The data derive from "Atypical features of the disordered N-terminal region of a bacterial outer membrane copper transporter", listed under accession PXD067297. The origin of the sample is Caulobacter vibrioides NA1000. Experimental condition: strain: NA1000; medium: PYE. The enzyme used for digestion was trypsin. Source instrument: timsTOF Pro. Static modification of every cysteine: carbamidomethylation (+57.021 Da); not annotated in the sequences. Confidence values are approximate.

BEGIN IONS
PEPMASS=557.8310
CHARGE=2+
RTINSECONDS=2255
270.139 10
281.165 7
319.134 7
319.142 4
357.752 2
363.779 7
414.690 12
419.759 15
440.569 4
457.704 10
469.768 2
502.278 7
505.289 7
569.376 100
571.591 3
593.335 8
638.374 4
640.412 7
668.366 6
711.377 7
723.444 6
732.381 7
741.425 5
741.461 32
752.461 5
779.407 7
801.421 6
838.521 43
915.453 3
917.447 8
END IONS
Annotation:
569.376: y5
640.412: y6
741.461: y7
838.521: y8
419.759: y8²⁺
723.444: y7-H2O
Plausible peptides:
- LYPTAPLLAR (90%)
Modifications: none | Chemical formula: C53H87N13O13 | Calculated mass: 1113.6546 Da | Backbone bonds with an ion: 4 of 9 | Protein: Cytochrome P450 family protein (CCNA_03092, A0A0H3CCC4) | Residues: 330-339 | Organism: Caulobacter vibrioides | Measured neutral mass: 1113.647 Da